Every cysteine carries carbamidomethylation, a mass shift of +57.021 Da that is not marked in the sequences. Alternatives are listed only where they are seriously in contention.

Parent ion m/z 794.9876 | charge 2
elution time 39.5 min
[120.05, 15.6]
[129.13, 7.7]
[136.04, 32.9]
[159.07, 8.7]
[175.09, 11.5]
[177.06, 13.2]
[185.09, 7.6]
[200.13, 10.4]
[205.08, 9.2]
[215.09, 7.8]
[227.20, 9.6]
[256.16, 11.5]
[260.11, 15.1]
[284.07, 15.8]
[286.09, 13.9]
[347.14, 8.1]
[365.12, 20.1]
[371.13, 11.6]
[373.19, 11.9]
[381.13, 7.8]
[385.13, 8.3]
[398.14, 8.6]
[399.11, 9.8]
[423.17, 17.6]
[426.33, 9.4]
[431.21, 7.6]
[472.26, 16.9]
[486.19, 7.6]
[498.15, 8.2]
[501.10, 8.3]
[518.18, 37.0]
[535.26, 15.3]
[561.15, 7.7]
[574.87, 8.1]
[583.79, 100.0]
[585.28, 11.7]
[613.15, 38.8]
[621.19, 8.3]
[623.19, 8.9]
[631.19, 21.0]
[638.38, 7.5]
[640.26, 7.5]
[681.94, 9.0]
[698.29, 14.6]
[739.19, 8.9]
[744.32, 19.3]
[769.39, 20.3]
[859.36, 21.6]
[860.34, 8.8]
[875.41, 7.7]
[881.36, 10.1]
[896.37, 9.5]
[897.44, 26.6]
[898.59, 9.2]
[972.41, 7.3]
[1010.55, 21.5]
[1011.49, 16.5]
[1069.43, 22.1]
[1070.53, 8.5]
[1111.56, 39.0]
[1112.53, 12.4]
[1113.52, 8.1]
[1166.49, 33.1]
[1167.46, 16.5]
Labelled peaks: [(260.11, "y2+ +LK"), (373.19, "y3+ +L"), (472.26, "y4+ +V"), (585.28, "y5+ +L"), (698.29, "y6+ +L"), (769.39, "y7+ +A"), (385.13, "y7++"), (897.44, "y8+ +Q"), (1010.55, "y9+ +L"), (1111.56, "y10+ +T"), (613.15, "y11++ +L"), (365.12, "b3+ +YSN"), (561.15, "b5-H2O+"), (898.59, "y8+ isotope"), (1011.49, "y9+ isotope"), (1112.53, "y10+ isotope")]
Top candidate: YSNLTLQALLVLLK
ID confidence: near certain
Formula: C75H129N17O20
Mass error: +0.4 ppm
Matched intensity: 30%
Bonds covered: 10 of 13
Source protein: Vesicle-fusing ATPase 2 (Nsf2, P54351)
Precursor neutral mass: 1587.961 Da
Stretches of unproven order: Y1-N3, L13-K14

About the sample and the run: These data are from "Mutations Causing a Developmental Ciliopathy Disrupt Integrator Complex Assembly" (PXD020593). The study covers Drosophila melanogaster and Homo sapiens. Recorded for this sample: strain: S2. Proteins were cut into peptides with trypsin. Recorded on Orbitrap Fusion. Fragment masses are of low resolution, good to about 0.5 m/z.